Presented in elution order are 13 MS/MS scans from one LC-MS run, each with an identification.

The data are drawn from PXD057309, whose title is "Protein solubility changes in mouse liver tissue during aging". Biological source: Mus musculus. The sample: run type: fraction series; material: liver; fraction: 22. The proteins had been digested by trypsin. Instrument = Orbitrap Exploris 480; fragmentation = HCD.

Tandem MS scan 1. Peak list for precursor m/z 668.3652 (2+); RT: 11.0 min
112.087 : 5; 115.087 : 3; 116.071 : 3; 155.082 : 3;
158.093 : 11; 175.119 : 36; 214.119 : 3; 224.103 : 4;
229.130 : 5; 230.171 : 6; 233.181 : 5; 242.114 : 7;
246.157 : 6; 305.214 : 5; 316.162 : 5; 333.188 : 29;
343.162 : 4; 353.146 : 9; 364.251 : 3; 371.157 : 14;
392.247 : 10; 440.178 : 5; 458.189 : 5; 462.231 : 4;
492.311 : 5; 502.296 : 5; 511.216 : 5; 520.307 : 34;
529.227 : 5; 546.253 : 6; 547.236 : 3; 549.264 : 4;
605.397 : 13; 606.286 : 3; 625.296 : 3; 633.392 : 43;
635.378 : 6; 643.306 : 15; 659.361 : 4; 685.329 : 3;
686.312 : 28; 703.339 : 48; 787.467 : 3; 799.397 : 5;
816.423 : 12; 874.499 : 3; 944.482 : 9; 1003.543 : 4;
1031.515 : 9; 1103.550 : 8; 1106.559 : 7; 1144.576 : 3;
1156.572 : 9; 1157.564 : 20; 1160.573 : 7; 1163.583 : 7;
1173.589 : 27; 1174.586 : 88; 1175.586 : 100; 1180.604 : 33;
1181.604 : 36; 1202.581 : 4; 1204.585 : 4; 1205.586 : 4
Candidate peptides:
- (+304.21)-SQLPGSESAR	99%
Precursor error: +3.3 ppm; Neutral mass: 1334.716 Da
Assignments: y7 at 703.339, b3 at 633.392, y1 at 175.119, b2 at 520.307, y3 at 333.188, y7-NH3 at 686.312, int(PGSE) at 371.157, a3 at 605.397, y8 at 816.423, y1-NH3 at 158.093, b1 at 392.247, y9 at 944.482, int(PGS) at 242.114, y2 at 246.157, imm(R-NH3) at 112.087, int(PGSES) at 458.189, intact tag at 305.214, y8-NH3 at 799.397, b2-H2O at 502.296, y3-NH3 at 316.162, a2 at 492.311, y2-NH3 at 229.130, int(PGSESA) at 529.227, prec-H2O 2+ at 659.361, int(PGS-H2O) at 224.103, b7 at 1003.543, y4 at 462.231, y5 at 549.264, y7-H2O at 685.329, b9-NH3 at 1144.576, y6 at 606.286, b6 at 874.499, b5 at 787.467, int(PG) at 155.082, a1 at 364.251

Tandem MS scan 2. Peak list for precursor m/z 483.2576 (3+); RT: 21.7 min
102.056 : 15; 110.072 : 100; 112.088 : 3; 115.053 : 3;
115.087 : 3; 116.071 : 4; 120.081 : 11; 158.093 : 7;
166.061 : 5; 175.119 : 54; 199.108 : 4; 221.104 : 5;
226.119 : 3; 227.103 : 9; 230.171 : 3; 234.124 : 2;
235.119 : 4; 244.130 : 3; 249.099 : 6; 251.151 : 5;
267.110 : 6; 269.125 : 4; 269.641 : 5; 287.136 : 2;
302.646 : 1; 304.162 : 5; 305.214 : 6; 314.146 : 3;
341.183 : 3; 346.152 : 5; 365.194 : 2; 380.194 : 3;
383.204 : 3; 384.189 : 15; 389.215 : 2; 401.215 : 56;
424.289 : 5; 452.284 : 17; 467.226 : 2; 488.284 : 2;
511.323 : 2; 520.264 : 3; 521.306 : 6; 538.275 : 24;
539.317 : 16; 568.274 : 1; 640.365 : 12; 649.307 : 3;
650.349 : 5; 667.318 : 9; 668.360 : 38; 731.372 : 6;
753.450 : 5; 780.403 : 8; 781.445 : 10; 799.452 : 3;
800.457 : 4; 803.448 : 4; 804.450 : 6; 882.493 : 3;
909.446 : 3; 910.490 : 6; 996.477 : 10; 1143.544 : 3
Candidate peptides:
- (+304.21)-FSELEHPER	99%
Precursor error: +5.6 ppm; Neutral mass: 1446.751 Da
Assignments: imm(H) at 110.072, y3 at 401.215, y1 at 175.119, b3 at 668.360, y4 at 538.275, b1 at 452.284, b2 at 539.317, imm(E) at 102.056, y3-NH3 at 384.189, a3 at 640.365, imm(F) at 120.081, y8 at 996.477, b4 at 781.445, y5 at 667.318, int(PE) at 227.103, y6 at 780.403, y1-NH3 at 158.093, intact tag at 305.214, int(EH) at 267.110, b2-H2O at 521.306, int(EH-H2O) at 249.099, b5 at 910.490, y2 at 304.162, a1 at 424.289, y4 2+ at 269.641, a4 at 753.450, b3-H2O at 650.349, int(PE-CO) at 199.108, int(HP) at 235.119, y3-H2O at 383.204, y5-H2O at 649.307, a5 at 882.493, y4-H2O at 520.264, imm(R-NH3) at 112.088, int(LEH) at 380.194, y7 at 909.446, y2-NH3 at 287.136, a2 at 511.323

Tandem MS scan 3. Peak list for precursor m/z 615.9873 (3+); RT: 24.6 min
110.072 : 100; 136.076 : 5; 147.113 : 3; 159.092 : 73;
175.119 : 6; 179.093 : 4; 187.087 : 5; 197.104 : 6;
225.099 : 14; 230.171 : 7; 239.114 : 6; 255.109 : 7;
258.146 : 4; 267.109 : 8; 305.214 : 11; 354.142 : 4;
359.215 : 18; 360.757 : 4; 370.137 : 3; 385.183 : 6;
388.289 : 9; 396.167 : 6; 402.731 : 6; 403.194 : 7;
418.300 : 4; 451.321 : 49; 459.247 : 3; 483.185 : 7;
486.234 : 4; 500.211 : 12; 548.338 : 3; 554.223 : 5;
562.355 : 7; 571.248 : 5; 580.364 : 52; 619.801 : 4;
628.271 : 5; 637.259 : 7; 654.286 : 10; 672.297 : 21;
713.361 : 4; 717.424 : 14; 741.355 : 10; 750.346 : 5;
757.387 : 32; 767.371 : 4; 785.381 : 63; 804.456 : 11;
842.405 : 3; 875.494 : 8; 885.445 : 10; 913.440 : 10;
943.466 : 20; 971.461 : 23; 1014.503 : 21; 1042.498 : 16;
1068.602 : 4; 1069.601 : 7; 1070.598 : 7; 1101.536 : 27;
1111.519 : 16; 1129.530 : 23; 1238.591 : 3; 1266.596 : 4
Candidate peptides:
- (+42.01)-ADRDATLWASHEK(+304.21)	99%
Precursor error: +3.2 ppm; Neutral mass: 1844.940 Da
Assignments: imm(H) at 110.072, imm(W) at 159.092, b7 at 785.381, y2 at 580.364, y1 at 451.321, a7 at 757.387, a10 at 1101.536, b8 at 971.461, b10 at 1129.530, a9 at 1014.503, b6 at 672.297, a8 at 943.466, y3 2+ at 359.215, b9 at 1042.498, b10-H2O at 1111.519, int(SH) at 225.099, y3 at 717.424, b4 at 500.211, y4 at 804.456, intact tag at 305.214, b6-H2O at 654.286, int(HE) at 267.109, y5 at 875.494, b4-NH3 at 483.185, y2-H2O at 562.355, y4 2+ at 402.731, int(SH-CO) at 197.104, b3 at 385.183, int(HE-CO) at 239.114, b5 at 571.248, b5-NH3 at 554.223, b8 2+ at 486.234, b11 at 1266.596, b7-H2O at 767.371, int(SHE) at 354.142, a11 at 1238.591

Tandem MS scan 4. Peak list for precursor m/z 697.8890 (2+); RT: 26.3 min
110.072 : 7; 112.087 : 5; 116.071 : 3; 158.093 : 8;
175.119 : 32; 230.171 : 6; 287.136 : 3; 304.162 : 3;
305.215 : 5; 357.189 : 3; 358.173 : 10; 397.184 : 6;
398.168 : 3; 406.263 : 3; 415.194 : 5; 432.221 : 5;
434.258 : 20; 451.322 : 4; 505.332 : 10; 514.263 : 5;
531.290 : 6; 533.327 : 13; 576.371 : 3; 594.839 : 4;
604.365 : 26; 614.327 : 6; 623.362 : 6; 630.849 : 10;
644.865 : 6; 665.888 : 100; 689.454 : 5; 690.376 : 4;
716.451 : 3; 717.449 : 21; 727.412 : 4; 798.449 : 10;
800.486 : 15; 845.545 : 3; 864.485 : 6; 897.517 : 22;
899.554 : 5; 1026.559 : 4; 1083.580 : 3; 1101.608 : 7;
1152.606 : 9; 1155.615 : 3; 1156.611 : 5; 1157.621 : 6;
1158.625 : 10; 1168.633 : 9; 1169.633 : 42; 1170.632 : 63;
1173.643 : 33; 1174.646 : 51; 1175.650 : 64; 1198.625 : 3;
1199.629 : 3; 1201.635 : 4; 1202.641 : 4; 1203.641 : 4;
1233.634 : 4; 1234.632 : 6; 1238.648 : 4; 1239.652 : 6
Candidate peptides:
- (+304.21)-EVALM(+15.99)VQER	99%
Precursor error: +5.3 ppm; Neutral mass: 1393.763 Da
Assignments: prec-CH4SO 2+ at 665.888, y1 at 175.119, b3 at 604.365, y8-CH4SO at 897.517, b4 at 717.449, b1 at 434.258, b5-CH4SO at 800.486, b2 at 533.327, y7-CH4SO at 798.449, a2 at 505.332, y1-NH3 at 158.093, y4 at 531.290, y5-CH4SO at 614.327, b5 at 864.485, y3-NH3 at 415.194, y3 at 432.221, y4-NH3 at 514.263, b6-CH4SO at 899.554, imm(R-NH3) at 112.087, intact tag at 305.215, a4 at 689.454, b8-H2O isotope at 1203.641, b8-H2O at 1202.641, y6-CH4SO at 727.412, a1 at 406.263, y2 at 304.162, a3 at 576.371, y2-NH3 at 287.136

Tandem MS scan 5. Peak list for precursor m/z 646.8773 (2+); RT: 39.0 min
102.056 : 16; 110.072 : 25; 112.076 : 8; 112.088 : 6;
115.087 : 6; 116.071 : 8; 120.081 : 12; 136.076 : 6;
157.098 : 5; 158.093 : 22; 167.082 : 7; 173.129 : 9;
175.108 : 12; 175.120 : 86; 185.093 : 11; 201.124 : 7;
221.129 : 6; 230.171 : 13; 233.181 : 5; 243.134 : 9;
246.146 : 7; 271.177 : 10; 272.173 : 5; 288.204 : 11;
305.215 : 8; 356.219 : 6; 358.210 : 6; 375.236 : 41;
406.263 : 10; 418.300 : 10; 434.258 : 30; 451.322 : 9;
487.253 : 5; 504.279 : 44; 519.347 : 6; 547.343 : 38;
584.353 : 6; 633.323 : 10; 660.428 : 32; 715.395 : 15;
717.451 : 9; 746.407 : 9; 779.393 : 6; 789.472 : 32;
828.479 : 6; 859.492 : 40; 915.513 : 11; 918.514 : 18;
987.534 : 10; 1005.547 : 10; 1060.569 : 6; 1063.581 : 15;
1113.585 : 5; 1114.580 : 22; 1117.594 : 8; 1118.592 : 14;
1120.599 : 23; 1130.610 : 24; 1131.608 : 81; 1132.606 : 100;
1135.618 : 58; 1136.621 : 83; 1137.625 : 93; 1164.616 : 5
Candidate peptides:
- (+304.21)-EILEESLR	99%
Precursor error: +7.1 ppm; Neutral mass: 1291.740 Da
Assignments: y1 at 175.120, y4 at 504.279, y3 at 375.236, y7 at 859.492, b2 at 547.343, b3 at 660.428, b4 at 789.472, b1 at 434.258, y1-NH3 at 158.093, b5 at 918.514, imm(E) at 102.056, y2 at 288.204, y5 at 633.323, b6-H2O at 987.534, b6 at 1005.547, a1 at 406.263, y2-NH3 at 271.177, y6 at 746.407, intact tag at 305.215, y3-NH3 at 358.210, a2 at 519.347, imm(R-NH3) at 112.088, int(ILE) at 356.219, y4-NH3 at 487.253

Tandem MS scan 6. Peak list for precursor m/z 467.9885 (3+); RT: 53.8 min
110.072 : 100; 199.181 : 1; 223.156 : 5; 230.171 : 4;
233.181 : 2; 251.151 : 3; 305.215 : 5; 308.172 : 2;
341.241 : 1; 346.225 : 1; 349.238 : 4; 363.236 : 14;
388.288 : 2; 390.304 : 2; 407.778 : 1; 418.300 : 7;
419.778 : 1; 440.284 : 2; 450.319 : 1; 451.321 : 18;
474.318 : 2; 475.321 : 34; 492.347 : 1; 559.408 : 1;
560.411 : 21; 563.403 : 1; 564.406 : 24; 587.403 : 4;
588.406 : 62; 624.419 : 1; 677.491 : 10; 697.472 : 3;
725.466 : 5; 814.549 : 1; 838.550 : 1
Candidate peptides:
- (+304.21)-LGLHLLK(+304.21)	99%
Precursor error: +5.1 ppm; Neutral mass: 1400.944 Da
Assignments: imm(H) at 110.072, b3 at 588.406, b2 at 475.321, y2 at 564.406, a3 at 560.411, y1 at 451.321, b4 2+ at 363.236, y3 at 677.491, b1 at 418.300, intact tag at 305.215, int(LH-CO) at 223.156, b4 at 725.466, int(LH) at 251.151, a4 at 697.472, a1 at 390.304, int(GLH) at 308.172, y4 2+ at 407.778, b5 at 838.550, y4 at 814.549, b5 2+ at 419.778

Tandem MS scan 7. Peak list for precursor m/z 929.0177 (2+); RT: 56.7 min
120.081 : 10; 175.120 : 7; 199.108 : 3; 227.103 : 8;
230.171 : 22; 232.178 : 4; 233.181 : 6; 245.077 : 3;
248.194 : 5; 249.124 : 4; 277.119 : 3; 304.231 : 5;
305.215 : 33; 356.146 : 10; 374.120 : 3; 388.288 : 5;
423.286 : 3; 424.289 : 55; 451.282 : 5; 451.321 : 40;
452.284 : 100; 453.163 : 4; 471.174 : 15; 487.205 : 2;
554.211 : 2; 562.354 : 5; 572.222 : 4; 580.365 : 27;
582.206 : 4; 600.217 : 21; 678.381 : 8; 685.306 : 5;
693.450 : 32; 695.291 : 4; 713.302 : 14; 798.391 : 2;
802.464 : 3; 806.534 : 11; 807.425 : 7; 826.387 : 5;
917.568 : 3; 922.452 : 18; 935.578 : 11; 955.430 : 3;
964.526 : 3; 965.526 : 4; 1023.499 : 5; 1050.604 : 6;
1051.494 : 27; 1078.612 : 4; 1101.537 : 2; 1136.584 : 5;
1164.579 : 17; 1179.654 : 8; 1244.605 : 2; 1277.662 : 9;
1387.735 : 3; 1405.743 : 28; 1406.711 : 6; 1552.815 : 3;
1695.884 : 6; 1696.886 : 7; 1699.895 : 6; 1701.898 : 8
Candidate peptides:
- (+304.21)-FPEEDEILEK(+304.21)	99%
Precursor error: +7.8 ppm; Neutral mass: 1856.021 Da
Assignments: b1 at 452.284, a1 at 424.289, y1 at 451.321, intact tag at 305.215, y3 at 693.450, y9 at 1405.743, b6 at 1051.494, y2 at 580.365, int(PEEDE) at 600.217, b5 at 922.452, b7 at 1164.579, int(PEED) at 471.174, int(PEEDEI) at 713.302, y4 at 806.534, y5 at 935.578, imm(F) at 120.081, int(PEE) at 356.146, b8 at 1277.662, b3 at 678.381, int(PE) at 227.103, y7 at 1179.654, b4 at 807.425, y6 at 1050.604, b9 at 1406.711, a7 at 1136.584, a6 at 1023.499, y2-H2O at 562.354, int(PE-CO) at 199.108, y5-H2O at 917.568, y9-H2O at 1387.735, int(ED) at 245.077, int(EED) at 374.120, int(EDEI) at 487.205

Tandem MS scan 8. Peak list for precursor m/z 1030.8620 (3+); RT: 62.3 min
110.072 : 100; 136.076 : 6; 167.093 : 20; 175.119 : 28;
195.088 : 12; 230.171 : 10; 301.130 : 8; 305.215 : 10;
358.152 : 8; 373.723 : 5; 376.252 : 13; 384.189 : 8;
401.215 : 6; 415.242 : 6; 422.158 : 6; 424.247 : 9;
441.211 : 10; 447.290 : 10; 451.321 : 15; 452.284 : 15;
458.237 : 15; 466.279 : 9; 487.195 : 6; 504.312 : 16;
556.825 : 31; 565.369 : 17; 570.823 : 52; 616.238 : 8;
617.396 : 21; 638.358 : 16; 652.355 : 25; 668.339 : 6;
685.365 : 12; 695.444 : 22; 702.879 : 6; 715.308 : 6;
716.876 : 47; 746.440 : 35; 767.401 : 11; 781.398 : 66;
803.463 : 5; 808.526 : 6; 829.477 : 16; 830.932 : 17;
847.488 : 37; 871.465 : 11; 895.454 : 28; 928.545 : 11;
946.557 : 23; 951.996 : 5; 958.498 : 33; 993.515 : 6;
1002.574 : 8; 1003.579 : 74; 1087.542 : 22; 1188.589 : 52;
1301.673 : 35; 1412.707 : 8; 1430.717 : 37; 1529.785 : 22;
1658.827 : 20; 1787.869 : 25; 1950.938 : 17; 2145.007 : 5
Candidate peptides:
- (+304.21)-AAGLETVGHYEEVELTESSVNLGPER	99%
Precursor error: +5.3 ppm; Neutral mass: 3089.564 Da
Assignments: imm(H) at 110.072, b8 at 1003.579, b12 2+ at 781.398, y11 at 1188.589, b9 2+ at 570.823, b11 2+ at 716.876, b6 at 847.488, y13 at 1430.717, b5 at 746.440, y12 at 1301.673, y9 at 958.498, b14 2+ at 895.454, y1 at 175.119, b10 2+ at 652.355, y16 at 1787.869, b7 at 946.557, y10 at 1087.542, y14 at 1529.785, b4 at 617.396, int(GH-CO) at 167.093, y15 at 1658.827, b13 2+ at 830.932, y17 at 1950.938, b3 at 504.312, b6-H2O at 829.477, y4 at 458.237, b1 at 376.252, int(GH) at 195.088, y6 at 685.365, b7-H2O at 928.545, y7-NH3 at 767.401, y8 at 871.465, b2 at 447.290, intact tag at 305.215, y4-NH3 at 441.211, y13-H2O at 1412.707, int(GHY) at 358.152, y3-NH3 at 384.189, int(HY) at 301.130, int(YEE) at 422.158, b16-H2O 2+ at 993.515, int(GHYE) at 487.195, imm(Y) at 136.076, y3 at 401.215, y6-NH3 at 668.339, b15 2+ at 951.996, y19 at 2145.007

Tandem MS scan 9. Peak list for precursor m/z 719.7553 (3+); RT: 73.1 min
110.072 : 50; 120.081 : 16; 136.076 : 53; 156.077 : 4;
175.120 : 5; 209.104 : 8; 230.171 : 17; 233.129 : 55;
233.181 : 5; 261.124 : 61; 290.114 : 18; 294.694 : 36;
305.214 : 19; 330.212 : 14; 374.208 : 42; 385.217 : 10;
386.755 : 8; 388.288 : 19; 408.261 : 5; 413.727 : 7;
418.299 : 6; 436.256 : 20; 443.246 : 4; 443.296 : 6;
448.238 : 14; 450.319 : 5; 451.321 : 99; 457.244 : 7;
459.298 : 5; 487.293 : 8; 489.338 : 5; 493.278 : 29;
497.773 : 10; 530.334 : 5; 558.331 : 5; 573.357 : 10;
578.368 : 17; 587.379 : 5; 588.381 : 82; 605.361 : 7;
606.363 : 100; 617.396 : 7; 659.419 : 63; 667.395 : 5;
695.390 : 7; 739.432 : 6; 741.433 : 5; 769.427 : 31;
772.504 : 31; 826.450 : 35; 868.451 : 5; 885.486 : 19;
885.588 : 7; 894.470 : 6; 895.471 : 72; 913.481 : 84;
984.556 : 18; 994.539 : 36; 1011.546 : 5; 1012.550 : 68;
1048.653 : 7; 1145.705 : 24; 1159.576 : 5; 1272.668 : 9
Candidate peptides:
- (+304.21)-MGIYGSVPYLLAHK(+304.21)	99%
Precursor error: +5.9 ppm; Neutral mass: 2156.244 Da
Assignments: b3 at 606.363, y1 at 451.321, b6 at 913.481, y2 at 588.381, b6-H2O at 895.471, b7 at 1012.550, y3 at 659.419, int(PY) at 261.124, int(PY-CO) at 233.129, imm(Y) at 136.076, imm(H) at 110.072, int(PYL) at 374.208, y2 2+ at 294.694, b7-H2O at 994.539, b5 at 826.450, y4 at 772.504, b4 at 769.427, b2 at 493.278, y7 at 1145.705, b1 at 436.256, intact tag at 305.214, a6 at 885.486, a7 at 984.556, a3 at 578.368, y3 2+ at 330.212, y7 2+ at 573.357, b9 at 1272.668, y4 2+ at 386.755, int(AH) at 209.104, int(PYLL) at 487.293, int(PYLLAH) at 695.390, y6 at 1048.653, y5 at 885.588, y5 2+ at 443.296, int(PYLLA) at 558.331, a4 at 741.433, a1 at 408.261

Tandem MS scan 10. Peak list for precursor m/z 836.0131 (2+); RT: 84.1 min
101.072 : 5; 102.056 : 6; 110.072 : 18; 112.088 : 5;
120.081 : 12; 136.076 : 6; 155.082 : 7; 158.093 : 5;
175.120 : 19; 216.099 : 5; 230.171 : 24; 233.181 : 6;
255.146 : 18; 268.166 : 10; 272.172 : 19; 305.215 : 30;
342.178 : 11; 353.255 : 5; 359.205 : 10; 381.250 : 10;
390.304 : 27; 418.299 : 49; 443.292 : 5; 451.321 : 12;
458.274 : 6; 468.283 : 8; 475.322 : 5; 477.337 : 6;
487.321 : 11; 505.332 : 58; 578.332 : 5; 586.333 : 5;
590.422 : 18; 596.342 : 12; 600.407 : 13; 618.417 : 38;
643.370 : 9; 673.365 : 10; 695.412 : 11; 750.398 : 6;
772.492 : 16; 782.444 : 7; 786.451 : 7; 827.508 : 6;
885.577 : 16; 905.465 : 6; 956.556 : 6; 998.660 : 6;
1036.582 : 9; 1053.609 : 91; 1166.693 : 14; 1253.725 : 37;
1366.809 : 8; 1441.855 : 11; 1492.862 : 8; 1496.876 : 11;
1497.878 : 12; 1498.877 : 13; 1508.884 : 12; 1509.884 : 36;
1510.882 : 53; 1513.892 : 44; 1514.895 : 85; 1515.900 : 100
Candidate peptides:
- (+304.21)-LSLPGLLSQVSPR	99%
Precursor error: +3.9 ppm; Neutral mass: 1670.012 Da
Assignments: y10 at 1053.609, b2 at 505.332, b1 at 418.299, b3 at 618.417, y12 at 1253.725, intact tag at 305.215, a1 at 390.304, y1 at 175.120, y2 at 272.172, a3 at 590.422, y2-NH3 at 255.146, b6 at 885.577, b5 at 772.492, y11 at 1166.693, b3-H2O at 600.407, int(PGLLSQ) at 596.342, y3-NH3 at 342.178, b2-H2O at 487.321, y3 at 359.205, int(LPG) at 268.166, int(LPGL) at 381.250, y6 at 673.365, y10-NH3 at 1036.582, int(PGLLS) at 468.283, y7 at 786.451, int(PG) at 155.082, b7 at 998.660, y9 at 956.556, a2 at 477.337, y4 at 458.274, int(SQ) at 216.099, imm(R-NH3) at 112.088, imm(Q) at 101.072, y5 at 586.333, y1-NH3 at 158.093

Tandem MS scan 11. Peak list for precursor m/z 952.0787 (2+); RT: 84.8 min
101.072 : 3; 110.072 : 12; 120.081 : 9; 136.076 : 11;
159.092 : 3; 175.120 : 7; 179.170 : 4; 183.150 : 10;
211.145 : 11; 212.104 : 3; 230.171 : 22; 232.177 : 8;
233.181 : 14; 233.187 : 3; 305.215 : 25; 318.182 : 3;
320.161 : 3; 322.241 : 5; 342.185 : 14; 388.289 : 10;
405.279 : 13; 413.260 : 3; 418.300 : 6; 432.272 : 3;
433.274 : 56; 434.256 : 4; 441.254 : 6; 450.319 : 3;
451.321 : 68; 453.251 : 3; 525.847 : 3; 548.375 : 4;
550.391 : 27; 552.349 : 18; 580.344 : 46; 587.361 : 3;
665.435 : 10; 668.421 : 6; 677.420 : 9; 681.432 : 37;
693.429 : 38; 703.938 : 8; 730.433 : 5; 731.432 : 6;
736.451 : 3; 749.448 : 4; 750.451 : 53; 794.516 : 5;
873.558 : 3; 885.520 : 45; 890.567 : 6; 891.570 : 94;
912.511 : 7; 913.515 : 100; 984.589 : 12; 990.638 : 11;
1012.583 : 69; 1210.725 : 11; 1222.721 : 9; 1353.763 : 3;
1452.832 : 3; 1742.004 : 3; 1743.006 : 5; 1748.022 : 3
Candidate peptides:
- (+304.21)-QFLGYVPIMVK(+304.21)	99%
Precursor error: +6.8 ppm; Neutral mass: 1902.143 Da
Assignments: b5 at 913.515, y5 at 891.570, b6 at 1012.583, y1 at 451.321, b1 at 433.274, b4 at 750.451, b2 at 580.344, a5 at 885.520, b3 at 693.429, y3 at 681.432, y2 at 550.391, intact tag at 305.215, a2 at 552.349, int(PIM) at 342.185, a1 at 405.279, a6 at 984.589, int(PI) at 211.145, y6 at 990.638, imm(Y) at 136.076, y8 at 1210.725, int(PI-CO) at 183.150, a3 at 665.435, imm(F) at 120.081, b8 at 1222.721, int(VPIM) at 441.254, y4 at 794.516, int(FLG) at 318.182, b9 at 1353.763, int(GYV) at 320.161, b10 at 1452.832, imm(Q) at 101.072

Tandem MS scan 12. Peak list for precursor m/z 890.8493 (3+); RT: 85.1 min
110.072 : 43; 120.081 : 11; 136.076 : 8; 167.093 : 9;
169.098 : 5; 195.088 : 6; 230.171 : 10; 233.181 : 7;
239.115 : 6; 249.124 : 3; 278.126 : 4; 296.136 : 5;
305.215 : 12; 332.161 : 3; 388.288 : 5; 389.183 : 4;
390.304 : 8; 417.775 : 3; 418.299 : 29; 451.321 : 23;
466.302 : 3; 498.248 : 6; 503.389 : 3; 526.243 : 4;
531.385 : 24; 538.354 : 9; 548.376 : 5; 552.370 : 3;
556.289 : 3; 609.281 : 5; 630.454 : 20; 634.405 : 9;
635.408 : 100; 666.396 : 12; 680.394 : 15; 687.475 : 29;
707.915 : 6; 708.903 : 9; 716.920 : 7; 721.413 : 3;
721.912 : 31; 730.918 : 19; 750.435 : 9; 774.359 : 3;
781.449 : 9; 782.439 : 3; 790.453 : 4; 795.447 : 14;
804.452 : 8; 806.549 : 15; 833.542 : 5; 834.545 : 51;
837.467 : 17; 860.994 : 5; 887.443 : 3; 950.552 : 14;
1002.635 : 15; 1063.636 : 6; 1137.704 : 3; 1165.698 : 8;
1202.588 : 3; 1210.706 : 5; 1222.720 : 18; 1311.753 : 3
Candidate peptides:
- (+304.21)-LIVGFPAYGHTFILSDPSK(+304.21)	99%
Precursor error: +6.8 ppm; Neutral mass: 2669.526 Da
Assignments: y3 at 635.408, b5 at 834.545, imm(H) at 110.072, b11-H2O 2+ at 721.912, b1 at 418.299, b4 at 687.475, b2 at 531.385, y1 at 451.321, b3 at 630.454, b11 2+ at 730.918, b9 at 1222.720, y5 at 837.467, b7 at 1002.635, a5 at 806.549, b10 2+ at 680.394, b12-H2O 2+ at 795.447, y6 at 950.552, intact tag at 305.215, imm(F) at 120.081, y4 at 750.435, int(GH-CO) at 167.093, y2 at 538.354, b8 at 1165.698, imm(Y) at 136.076, a1 at 390.304, b12 2+ at 804.452, y7 at 1063.636, int(GH) at 195.088, int(HT) at 239.115, int(PA) at 169.098, b13 2+ at 860.994, y8 at 1210.706, int(GHT) at 296.136, int(PAYG) at 389.183, int(PAYGH) at 526.243, int(GHT-H2O) at 278.126, y9 at 1311.753, int(TF) at 249.124, int(PAY) at 332.161, a2 at 503.389, a8 at 1137.704

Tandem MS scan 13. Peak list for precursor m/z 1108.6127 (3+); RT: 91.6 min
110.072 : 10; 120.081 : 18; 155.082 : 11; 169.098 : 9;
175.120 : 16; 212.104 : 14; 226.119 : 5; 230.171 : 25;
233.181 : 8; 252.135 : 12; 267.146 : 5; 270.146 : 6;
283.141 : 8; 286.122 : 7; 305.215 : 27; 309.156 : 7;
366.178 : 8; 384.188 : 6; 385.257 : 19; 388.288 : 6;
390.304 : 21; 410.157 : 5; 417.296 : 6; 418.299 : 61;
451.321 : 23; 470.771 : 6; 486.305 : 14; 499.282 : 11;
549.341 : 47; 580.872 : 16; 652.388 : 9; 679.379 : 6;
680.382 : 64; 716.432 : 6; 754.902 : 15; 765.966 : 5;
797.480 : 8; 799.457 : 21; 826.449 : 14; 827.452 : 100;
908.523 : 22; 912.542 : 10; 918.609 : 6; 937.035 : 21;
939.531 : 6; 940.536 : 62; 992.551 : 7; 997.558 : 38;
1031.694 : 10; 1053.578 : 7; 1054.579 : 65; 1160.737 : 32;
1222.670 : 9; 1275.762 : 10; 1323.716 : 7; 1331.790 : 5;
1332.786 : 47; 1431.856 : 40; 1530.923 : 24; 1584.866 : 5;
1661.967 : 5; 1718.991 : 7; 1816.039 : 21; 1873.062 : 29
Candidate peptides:
- (+304.21)-IMMFIGGPATQGPGMVVGDELK(+304.21)TPIR	99%
Precursor error: +1.9 ppm; Neutral mass: 3322.816 Da
Assignments: b4 at 827.452, b7 at 1054.579, b3 at 680.382, b5 at 940.536, b1 at 418.299, y9 at 1332.786, b2 at 549.341, y10 at 1431.856, b6 at 997.558, y7 at 1160.737, y15 at 1873.062, intact tag at 305.215, y11 at 1530.923, y14 2+ at 908.523, y15 2+ at 937.035, y14 at 1816.039, a1 at 390.304, a4 at 799.457, y3 at 385.257, imm(F) at 120.081, y1 at 175.120, y7 2+ at 580.872, int(GGP) at 212.104, y4 at 486.305, int(PAT-H2O) at 252.135, int(GP) at 155.082, y6 at 1031.694, y8 at 1275.762, a5 at 912.542, b9 at 1222.670, int(PA) at 169.098, a3 at 652.388, int(QGP) at 283.141, y16-NH3 2+ at 992.551, b10 at 1323.716, y13 at 1718.991, int(PGM) at 286.122, int(TQGP) at 384.188, y5 at 918.609, int(PAT) at 270.146, y10 2+ at 716.432, int(MMF) at 410.157, int(GPA) at 226.119, y12 at 1661.967, y11 2+ at 765.966